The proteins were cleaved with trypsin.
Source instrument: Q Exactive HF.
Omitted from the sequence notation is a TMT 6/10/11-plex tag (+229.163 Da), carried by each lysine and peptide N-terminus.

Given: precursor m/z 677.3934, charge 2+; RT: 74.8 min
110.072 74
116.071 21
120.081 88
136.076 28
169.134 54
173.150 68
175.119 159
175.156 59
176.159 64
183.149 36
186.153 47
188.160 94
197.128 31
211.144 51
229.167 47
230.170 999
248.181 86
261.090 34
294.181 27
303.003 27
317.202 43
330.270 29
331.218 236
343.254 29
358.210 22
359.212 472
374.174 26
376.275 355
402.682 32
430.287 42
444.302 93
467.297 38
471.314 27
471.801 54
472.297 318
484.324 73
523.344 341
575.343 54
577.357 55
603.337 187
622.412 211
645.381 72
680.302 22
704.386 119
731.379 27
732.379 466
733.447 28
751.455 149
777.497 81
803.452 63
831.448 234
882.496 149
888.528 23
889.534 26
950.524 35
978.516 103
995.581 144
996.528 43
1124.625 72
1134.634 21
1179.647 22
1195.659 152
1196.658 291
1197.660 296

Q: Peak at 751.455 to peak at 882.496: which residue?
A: A residue mass of 131.040, that of methionine (M), matches the observed gap of 131.041.

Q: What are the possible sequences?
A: ELMEVFK [almost certain, 99%]

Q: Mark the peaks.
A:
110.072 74 none
116.071 21 none
120.081 88 imm F
136.076 28 none
169.134 54 none
173.150 68 none
175.119 159 none
175.156 59 none
176.159 64 none
183.149 36 none
186.153 47 none
188.160 94 none
197.128 31 none
211.144 51 none
229.167 47 none
230.170 999 intact tag
248.181 86 none
261.090 34 ME internal
294.181 27 none
303.003 27 none
317.202 43 none
330.270 29 none
331.218 236 a1
343.254 29 none
358.210 22 none
359.212 472 b1
374.174 26 LME internal
376.275 355 y1
402.682 32 none
430.287 42 none
444.302 93 a2
467.297 38 none
471.314 27 none
471.801 54 none
472.297 318 b2
484.324 73 none
523.344 341 y2
575.343 54 a3
577.357 55 none
603.337 187 b3
622.412 211 y3
645.381 72 none
680.302 22 none
704.386 119 a4
731.379 27 none
732.379 466 b4
733.447 28 y4-H2O
751.455 149 y4
777.497 81 none
803.452 63 a5
831.448 234 b5
882.496 149 y5
888.528 23 none
889.534 26 none
950.524 35 a6
978.516 103 b6
995.581 144 y6
996.528 43 none
1124.625 72 none
1134.634 21 none
1179.647 22 none
1195.659 152 none
1196.658 291 none
1197.660 296 none